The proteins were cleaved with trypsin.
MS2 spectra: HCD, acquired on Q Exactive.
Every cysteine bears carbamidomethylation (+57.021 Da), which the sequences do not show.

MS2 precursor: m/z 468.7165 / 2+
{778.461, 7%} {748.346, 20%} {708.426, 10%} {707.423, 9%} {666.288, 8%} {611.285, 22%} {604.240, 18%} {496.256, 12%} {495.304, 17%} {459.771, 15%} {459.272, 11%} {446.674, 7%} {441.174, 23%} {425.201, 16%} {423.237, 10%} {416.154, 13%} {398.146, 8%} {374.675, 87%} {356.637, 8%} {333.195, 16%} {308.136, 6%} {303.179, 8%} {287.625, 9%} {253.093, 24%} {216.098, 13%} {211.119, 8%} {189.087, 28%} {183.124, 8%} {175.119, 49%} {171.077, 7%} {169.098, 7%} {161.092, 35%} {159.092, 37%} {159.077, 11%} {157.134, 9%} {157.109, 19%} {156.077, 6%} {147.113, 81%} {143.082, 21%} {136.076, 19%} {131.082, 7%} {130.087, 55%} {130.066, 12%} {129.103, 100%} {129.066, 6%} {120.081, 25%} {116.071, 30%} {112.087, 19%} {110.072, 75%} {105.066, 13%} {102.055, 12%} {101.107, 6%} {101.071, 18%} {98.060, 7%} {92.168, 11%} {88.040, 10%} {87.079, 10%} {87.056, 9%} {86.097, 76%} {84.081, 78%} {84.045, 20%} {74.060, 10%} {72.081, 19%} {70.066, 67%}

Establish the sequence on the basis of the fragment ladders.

Neutral precursor mass: 935.418 Da, from m/z 468.7165 at charge 2+.

The y ions, taken from the C-terminus, build up from water plus a proton (19.018):
y1 147.113: +128.095 = K
y2 333.195: +186.082 = W
y3 496.256: +163.061 = Y
y4 611.285: +115.029 = D
y5 748.346: +137.061 = H
Step from the last y ion to MH+: 188.08 = possibly G + M, or S + T (order not shown)

From a start of one proton (1.007), the b ions read from the N-terminal end:
b2 189.087: +188.080 = possibly G + M, or S + T (order not shown)
b4 441.174: +252.087 = possibly D + H (order not shown)
b5 604.240: +163.066 = Y
From the end of the b ladder to the whole peptide (MH+, less water): 314.18 = possibly K + W (order not shown)

That gives [gap 188.080]HDYWK; these steps do not settle the rest.

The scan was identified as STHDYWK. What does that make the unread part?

ST accounts for the 188.080 gap (calc. 188.080).
The peptide's calculated mass is 935.414 Da.

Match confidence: 99%
Peaks accounted for:
129.103: y1-H2O
374.675: y5^2
147.113: y1
84.081: imm K-NH3
110.072: imm H
130.087: y1-NH3
159.092: imm W
161.092: a2
189.087: b2
441.174: b4
611.285: y4
748.346: y5
136.076: imm Y
604.240: b5
425.201: y6^2
333.195: y2
416.154: internal HDY
496.256: y3
88.040: imm D
74.060: imm T
171.077: b2-H2O
308.136: b3-H2O
101.107: imm K